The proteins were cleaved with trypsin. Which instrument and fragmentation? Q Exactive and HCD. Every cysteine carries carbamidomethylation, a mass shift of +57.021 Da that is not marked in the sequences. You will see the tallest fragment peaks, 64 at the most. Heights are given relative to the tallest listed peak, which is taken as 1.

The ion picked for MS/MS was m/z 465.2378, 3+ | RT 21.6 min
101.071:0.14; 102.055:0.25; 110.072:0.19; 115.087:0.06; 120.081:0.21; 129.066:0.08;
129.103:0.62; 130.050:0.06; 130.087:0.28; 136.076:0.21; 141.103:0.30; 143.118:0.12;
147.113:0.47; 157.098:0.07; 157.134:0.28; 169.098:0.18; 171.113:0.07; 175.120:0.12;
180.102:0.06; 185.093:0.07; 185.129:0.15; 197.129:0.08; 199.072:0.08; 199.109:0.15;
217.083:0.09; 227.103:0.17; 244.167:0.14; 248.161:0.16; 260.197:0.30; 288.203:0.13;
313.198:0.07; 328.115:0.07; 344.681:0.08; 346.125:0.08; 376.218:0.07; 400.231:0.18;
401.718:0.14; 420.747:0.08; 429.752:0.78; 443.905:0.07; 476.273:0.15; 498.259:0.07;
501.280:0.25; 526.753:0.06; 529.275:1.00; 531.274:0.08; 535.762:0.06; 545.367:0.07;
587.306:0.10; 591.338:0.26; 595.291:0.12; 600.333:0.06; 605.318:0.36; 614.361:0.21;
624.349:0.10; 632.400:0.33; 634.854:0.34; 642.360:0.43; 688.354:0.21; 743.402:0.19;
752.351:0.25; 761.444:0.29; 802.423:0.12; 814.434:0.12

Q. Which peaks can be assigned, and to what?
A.
mz,ion
102.055,immonium E
129.103,y1-H2O
130.087,y1-NH3
147.113,y1
260.197,y2
313.198,b3
328.115,ESE-H2O internal
346.125,ESE internal
400.231,b4
443.905,prec-CH4SO^3+
476.273,y4
501.280,a5
529.275,b5
587.306,y5-H2O
605.318,y5
614.361,a6
624.349,b6-H2O
642.360,b6
688.354,y6-CH4SO
752.351,y6

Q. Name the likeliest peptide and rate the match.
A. RVGSELM[Oxidation]ESEIK 99%

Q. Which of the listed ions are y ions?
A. y1, y2, y4, y5 and y6.

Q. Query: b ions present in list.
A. b3, b4, b5 and b6.